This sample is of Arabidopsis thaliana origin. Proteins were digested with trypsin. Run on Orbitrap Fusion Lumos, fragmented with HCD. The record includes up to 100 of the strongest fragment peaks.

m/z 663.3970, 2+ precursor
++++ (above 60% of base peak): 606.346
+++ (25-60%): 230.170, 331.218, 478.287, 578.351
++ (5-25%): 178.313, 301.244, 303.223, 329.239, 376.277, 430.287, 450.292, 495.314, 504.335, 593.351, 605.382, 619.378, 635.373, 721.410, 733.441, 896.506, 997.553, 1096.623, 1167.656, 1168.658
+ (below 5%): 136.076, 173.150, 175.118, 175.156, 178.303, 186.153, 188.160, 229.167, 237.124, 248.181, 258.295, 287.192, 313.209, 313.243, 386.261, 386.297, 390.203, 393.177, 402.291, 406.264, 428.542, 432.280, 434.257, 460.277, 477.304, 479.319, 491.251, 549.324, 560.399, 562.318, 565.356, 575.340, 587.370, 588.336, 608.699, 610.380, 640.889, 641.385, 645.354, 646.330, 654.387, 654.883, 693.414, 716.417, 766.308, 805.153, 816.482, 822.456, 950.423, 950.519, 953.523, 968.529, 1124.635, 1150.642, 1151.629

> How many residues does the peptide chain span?
The peptide is 7 residues long.

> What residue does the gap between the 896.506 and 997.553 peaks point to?
Delta = 101.047; match: threonine (T) (residue mass 101.048).

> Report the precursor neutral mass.
1324.779 Da, found by subtracting 1.00728 from the m/z and multiplying the difference by 2.

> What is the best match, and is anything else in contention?
[TMT6plex]-VTYQTQK[TMT6plex] (99%)

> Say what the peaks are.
[(136.076, "imm. Y"), (230.170, "whole tag"), (301.244, "a1"), (329.239, "b1"), (376.277, "y1"), (393.177, "internal TYQ"), (402.291, "a2"), (430.287, "b2"), (504.335, "y2"), (565.356, "a3"), (575.340, "b3-H2O"), (587.370, "y3-H2O"), (593.351, "b3"), (605.382, "y3"), (654.387, "p-H2O^2+"), (654.883, "p-NH3^2+"), (693.414, "a4"), (716.417, "y4-NH3"), (721.410, "b4"), (733.441, "y4"), (822.456, "b5"), (896.506, "y5"), (950.519, "b6"), (997.553, "y6")]

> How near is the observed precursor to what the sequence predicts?
The theoretical value, m/z 663.3951, yields a relative error of +2.9 ppm.